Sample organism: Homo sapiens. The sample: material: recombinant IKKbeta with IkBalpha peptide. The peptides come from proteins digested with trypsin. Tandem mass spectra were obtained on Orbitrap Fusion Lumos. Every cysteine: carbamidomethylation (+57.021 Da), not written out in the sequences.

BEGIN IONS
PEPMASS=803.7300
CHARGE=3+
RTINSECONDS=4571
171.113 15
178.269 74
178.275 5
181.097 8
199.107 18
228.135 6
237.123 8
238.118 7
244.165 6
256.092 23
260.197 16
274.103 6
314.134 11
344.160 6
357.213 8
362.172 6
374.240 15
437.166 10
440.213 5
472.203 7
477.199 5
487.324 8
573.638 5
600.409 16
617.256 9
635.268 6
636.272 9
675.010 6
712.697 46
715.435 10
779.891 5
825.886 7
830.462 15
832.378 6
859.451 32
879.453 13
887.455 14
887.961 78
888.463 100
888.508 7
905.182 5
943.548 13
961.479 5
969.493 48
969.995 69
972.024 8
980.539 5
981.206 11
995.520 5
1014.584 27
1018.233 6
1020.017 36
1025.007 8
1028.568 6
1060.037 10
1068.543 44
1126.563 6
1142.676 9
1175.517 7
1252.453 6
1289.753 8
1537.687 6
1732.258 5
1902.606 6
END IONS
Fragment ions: 260.20 y2, 374.24 y3, 487.32 y4, 244.17 y4^2+, 600.41 y5, 715.44 y6, 830.46 y7, 943.55 y8, 1014.58 y9, 1142.68 y10, 1289.75 y11, 859.45 y15^2+, 887.96 y16^2+, 969.49 y17^2+, 1020.02 y18^2+, 1068.54 y19^2+, 712.70 y19^3+, 274.10 b3, 472.20 b5, 635.27 b6, 357.21 y3-17, 879.45 y16-17^2+, 1060.04 y19-17^2+, 256.09 b3-18, 617.26 b6-18, 171.11 internal PT-28, 181.10 internal PT-18, 199.11 internal PT, 228.14 internal LN, 314.13 internal TDP, 344.16 internal PTY-18, 362.17 internal PTY, 477.20 internal DPTY, 888.46 y16^2+ M+1, 970.00 y17^2+ M+1
Match: GTDPTYGPNGCFKALDDILNLK [near certain]
Modified residues: only the fixed ones; Error: -0.0 ppm; Backbone bonds with an ion: 15 of 21; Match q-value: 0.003; Protein: Inhibitor of nuclear factor kappa-B kinase subunit beta (IKBKB, O14920); Position in protein: 289-310; Protein's organism: Homo sapiens